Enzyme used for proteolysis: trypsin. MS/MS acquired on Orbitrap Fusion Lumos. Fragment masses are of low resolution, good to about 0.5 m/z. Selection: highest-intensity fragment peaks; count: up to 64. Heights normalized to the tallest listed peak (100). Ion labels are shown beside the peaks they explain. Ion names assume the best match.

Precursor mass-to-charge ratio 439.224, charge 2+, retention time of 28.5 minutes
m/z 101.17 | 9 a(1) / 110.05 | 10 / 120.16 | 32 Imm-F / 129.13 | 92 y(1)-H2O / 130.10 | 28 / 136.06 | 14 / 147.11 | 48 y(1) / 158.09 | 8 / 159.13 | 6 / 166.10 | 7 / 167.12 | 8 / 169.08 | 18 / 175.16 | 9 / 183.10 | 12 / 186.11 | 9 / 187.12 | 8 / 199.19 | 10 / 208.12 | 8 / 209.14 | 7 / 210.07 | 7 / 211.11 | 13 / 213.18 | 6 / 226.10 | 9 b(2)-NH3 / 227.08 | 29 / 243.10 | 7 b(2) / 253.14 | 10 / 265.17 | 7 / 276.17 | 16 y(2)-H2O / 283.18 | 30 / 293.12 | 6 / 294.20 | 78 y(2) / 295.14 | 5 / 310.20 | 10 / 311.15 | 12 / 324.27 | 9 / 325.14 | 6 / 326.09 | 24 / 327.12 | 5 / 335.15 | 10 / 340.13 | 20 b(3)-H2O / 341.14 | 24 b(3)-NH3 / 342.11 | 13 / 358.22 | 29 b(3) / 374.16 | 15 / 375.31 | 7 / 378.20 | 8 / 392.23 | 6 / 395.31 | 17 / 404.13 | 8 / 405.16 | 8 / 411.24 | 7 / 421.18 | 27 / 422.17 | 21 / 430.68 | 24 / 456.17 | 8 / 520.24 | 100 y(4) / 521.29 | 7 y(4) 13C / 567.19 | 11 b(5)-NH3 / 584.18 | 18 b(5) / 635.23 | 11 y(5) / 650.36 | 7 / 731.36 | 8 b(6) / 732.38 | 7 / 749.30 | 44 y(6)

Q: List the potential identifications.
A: KNDPEFK
Certainty: 99%

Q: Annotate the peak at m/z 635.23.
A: The peak at m/z 635.23 is assigned to y(5), which represents the last 5 residues (DPEFK), charge 1+.